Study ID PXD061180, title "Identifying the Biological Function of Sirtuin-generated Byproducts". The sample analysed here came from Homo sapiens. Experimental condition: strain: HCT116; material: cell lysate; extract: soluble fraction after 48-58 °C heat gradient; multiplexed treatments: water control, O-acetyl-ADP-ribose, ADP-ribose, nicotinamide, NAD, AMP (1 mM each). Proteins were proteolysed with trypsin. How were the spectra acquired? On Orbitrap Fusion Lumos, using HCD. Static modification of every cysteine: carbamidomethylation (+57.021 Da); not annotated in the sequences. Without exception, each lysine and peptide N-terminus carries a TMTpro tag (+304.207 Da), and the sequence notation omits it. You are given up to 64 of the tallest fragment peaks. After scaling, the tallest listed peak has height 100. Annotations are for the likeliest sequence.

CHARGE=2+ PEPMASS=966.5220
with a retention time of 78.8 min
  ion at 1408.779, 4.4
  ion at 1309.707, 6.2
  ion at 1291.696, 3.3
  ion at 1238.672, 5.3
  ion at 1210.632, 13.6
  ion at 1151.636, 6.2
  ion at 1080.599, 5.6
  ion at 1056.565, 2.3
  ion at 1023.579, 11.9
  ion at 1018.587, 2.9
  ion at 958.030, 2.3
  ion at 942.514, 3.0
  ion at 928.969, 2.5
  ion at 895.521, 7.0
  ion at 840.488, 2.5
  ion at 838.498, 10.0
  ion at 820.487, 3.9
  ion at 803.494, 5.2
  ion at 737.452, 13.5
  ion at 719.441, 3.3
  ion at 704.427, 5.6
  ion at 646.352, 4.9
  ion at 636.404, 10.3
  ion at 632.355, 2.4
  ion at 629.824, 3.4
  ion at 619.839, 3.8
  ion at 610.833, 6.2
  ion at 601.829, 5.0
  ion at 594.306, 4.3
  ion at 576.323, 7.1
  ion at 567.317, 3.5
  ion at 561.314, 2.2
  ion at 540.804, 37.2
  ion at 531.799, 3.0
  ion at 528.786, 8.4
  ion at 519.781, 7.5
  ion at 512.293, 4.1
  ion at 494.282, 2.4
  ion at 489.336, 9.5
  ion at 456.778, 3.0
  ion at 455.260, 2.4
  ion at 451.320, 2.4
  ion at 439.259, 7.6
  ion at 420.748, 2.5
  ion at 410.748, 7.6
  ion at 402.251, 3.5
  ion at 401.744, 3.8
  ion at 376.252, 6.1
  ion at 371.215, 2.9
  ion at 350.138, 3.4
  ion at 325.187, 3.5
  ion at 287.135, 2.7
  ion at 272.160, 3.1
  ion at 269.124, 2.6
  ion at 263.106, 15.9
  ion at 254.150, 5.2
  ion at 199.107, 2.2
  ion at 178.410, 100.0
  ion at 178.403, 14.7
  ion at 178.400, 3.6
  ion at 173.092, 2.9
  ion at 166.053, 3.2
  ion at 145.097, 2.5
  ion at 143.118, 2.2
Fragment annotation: b(1) (376.252), b(2) (489.336), b(3) (636.404), b(4) (737.452), b(5) (838.498), b(6) (895.521), b(7) (1023.579), b(8) (1080.599), b(9) (1151.636), b(10) (1238.672), b(11) (1309.707), b(12) (1408.779), b(4)-H2O (719.441), b(5)-H2O (820.487), b(11)-H2O (1291.696), internal GLT-H2O (254.150), internal TGQ-H2O (269.124), internal GLT (272.160), internal TGQ (287.135)
Putative peptide: AIFTTGQGASAVGLTAY
Match probability: 99%
Modified residues: only the fixed ones
Mass error: -1.6 ppm
Bond coverage: 12 of 16
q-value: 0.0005
From protein: DNA replication licensing factor MCM2 (MCM2, P49736)
Residues: 543-559
Protein's organism: Homo sapiens
Specificity: one end was not made by the enzyme